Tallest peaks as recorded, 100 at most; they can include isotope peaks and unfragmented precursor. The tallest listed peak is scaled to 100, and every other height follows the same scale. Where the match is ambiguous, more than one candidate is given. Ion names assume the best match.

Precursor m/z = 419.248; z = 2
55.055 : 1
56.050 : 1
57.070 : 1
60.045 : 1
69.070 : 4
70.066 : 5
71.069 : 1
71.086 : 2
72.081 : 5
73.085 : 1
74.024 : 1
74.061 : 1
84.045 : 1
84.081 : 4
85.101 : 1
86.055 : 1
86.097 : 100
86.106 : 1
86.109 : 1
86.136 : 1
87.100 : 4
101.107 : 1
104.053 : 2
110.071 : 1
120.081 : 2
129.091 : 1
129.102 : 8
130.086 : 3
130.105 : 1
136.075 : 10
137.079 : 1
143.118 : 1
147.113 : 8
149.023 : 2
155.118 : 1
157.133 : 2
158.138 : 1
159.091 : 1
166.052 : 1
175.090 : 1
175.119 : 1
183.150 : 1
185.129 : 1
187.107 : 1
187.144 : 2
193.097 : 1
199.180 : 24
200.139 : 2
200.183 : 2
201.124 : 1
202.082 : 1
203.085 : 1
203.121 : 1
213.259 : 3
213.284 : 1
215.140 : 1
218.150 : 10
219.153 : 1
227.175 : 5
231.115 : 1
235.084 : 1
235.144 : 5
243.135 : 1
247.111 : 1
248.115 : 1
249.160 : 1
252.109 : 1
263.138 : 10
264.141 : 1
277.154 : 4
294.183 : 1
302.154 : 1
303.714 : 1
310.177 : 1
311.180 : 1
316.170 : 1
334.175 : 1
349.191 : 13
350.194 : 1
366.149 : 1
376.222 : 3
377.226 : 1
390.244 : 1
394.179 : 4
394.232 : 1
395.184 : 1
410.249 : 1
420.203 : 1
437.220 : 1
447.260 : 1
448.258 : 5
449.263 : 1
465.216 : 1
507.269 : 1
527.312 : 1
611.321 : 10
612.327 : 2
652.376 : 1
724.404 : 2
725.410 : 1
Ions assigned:
  147.113 y_1+
  218.150 y_2+
  349.191 y_3+
  448.258 y_4+
  611.321 y_5+
  724.404 y_6+
  227.175 b_2+
  129.102 y_1-H2O+
  130.086 y_1-NH3+
  200.139 y_2-H2O+
  201.124 y_2-NH3+
  199.180 a_2+
  175.090 int(MA-CO)
  203.085 int(MA)
  203.121 int(VM-CO)
  231.115 int(VM)
  235.144 int(YV-CO)
  249.160 int(LY-CO)
  263.138 int(YV)
  277.154 int(LY)
  302.154 int(VMA)
  376.222 int(LYV)
  394.179 int(YVM)
  465.216 int(YVMA)
  72.081 Imm-V
  84.081 Imm-K-NH3
  86.097 Imm-L/I
  101.107 Imm-K
  104.053 Imm-M
  136.075 Imm-Y
  73.085 Imm-V iso1
  130.105 y_1-H2O+ iso1
  137.079 Imm-Y iso1
  200.183 a_2+ iso1
  219.153 y_2+ iso1
  264.141 int(YV) iso1
  350.194 y_3+ iso1
  377.226 int(LYV) iso1
  395.184 int(YVM) iso1
  449.263 y_4+ iso1
  612.327 y_5+ iso1
  725.410 y_6+ iso1
Proposed sequence: ILYVMAK (confidence 99%)
Monoisotopic mass: 836.4830 Da
Intensity explained: 82%
From protein: Amino acid transporter (FTRO_0060320, A0A3F3H294)
Position in protein: 304-310
Organism: Fructobacillus tropaeoli
Measured neutral mass: 836.481 Da

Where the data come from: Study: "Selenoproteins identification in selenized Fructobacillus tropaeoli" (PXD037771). This sample is of Fructobacillus tropaeoli origin. Conditions of this sample: strain: CRL 2034; material: cell-free extract; medium: MRSf; time: 24 h growth; extract: size-exclusion chromatography selenium peak fraction, trypsin digest. Digest: trypsin. Instrument: Q Exactive HF; fragmentation: HCD.